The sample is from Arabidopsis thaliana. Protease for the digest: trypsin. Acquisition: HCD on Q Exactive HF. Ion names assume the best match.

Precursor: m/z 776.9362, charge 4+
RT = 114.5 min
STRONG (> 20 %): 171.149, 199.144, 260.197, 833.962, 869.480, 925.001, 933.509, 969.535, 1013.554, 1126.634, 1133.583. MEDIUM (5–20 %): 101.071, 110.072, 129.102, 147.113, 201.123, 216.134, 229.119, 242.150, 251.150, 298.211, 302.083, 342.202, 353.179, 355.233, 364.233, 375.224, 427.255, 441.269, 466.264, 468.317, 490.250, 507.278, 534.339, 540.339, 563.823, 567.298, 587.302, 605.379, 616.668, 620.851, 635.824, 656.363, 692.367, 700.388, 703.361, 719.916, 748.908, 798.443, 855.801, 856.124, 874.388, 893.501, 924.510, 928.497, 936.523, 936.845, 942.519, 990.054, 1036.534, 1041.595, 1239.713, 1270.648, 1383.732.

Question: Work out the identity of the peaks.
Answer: {"Q immonium": 101.07, "H immonium": 110.07, "y1-H2O": 129.10, "y1": 147.11, "a2": 171.15, "b2": 199.14, "int LS": 201.12, "int SK": 216.13, "int VE": 229.12, "int IQ": 242.15, "int LH": 251.15, "y2": 260.20, "b3": 298.21, "int VEL": 342.20, "int LIQ": 355.23, "int LLH": 364.23, "y3": 375.22, "b4": 427.26, "int VVEL": 441.27, "y4": 490.25, "b9^2": 507.28, "b5": 540.34, "b10^2": 563.82, "y10^2": 567.30, "y11^2": 635.82, "y12^2": 692.37, "y6": 703.36, "b13^2": 719.92, "y13^2": 748.91, "y14^2": 798.44, "y15^2": 833.96, "y23^3": 855.80, "y16^2": 869.48, "y24^3": 893.50, "y17-H2O^2": 924.51, "y17-NH3^2": 925.00, "y17^2": 933.51, "y26^3": 969.54, "y18^2": 990.05, "b9": 1013.55, "y9": 1036.53, "b10": 1126.63, "y10": 1133.58, "b11": 1239.71, "y11": 1270.65, "y12": 1383.73}

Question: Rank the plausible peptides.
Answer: VVVELSKEELIQAAVLLHPSFVNVDDIK - 0.99

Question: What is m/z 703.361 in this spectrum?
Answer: It is y6 at m/z 703.361: the last 6 residues (NVDDIK), charge 1+.